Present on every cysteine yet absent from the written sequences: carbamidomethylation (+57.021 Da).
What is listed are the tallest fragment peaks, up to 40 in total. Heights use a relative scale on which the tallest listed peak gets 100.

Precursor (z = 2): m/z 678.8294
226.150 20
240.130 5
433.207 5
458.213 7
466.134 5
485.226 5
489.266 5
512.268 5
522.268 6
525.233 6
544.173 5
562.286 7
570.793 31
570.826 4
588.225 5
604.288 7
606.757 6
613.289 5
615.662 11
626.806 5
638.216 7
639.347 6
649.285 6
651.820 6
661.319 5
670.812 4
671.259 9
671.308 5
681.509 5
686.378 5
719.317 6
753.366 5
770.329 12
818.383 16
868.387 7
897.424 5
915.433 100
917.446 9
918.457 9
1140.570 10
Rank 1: SEPKPVDDINDK, very strong, 99%
Theoretical neutral mass: 1355.6569 Da
Precursor mass error: -9.3 ppm
Matched intensity: 56%
Stretches of unproven order: S1-E2, I9-K12
Peak annotations:
y4: 489.266
y5: 604.288
y6: 719.317
y7: 818.383
y8: 915.433
y8++: 458.213
y9++: 522.268
y10: 1140.570
y10++: 570.793
b7: 753.366
b8: 868.387
y8-H2O: 897.424
y10-NH3++: 562.286
y11-NH3++: 626.806

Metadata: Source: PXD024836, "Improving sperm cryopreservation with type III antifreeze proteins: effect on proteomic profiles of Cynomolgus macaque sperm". The protein sample was treated with trypsin for digestion. The spectra were recorded on timsTOF Pro.